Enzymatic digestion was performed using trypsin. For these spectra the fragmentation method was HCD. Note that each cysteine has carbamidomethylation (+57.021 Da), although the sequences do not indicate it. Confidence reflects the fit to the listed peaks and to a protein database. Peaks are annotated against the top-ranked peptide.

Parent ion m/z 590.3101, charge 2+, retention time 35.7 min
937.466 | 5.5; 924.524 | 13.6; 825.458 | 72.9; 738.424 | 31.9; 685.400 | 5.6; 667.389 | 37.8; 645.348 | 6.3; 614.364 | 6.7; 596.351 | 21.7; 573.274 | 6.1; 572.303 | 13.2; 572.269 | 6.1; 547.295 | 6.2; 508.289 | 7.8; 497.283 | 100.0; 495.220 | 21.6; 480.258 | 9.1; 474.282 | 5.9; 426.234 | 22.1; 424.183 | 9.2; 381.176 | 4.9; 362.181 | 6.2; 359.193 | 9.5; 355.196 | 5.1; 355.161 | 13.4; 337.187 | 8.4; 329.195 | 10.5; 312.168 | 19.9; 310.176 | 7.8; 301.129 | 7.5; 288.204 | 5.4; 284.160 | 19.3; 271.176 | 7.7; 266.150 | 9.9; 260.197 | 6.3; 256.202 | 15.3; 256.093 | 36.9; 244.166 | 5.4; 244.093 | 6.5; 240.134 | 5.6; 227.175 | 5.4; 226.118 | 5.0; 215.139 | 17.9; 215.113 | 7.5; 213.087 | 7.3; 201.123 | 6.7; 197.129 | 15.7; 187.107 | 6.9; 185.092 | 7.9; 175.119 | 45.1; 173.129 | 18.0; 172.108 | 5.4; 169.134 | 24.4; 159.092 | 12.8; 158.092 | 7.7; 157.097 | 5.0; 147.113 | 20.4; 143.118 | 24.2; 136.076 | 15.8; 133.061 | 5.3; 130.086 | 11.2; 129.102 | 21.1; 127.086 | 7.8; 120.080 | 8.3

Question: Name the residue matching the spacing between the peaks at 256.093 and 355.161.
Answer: Difference 99.068, in line with valine (V) (residue mass 99.068).

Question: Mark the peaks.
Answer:
175.119	y1
329.195	y3
497.283	y5
596.351	y6
667.389	y7
738.424	y8
825.458	y9
924.524	y10
256.093	b2
355.161	b3
158.092	y1-NH3
215.113	y2-NH3
312.168	y3-NH3
480.258	y5-NH3
424.183	b4-H2O
495.220	b5-H2O
169.134	internal PV-CO
187.107	internal VS
197.129	internal PV
226.118	internal APG
266.150	internal PAP
284.160	internal PVS
355.196	internal PVSA
426.234	internal PVSAA

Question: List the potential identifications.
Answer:
  (+43.01)-DPVSAAVPAPGR	confident, 99%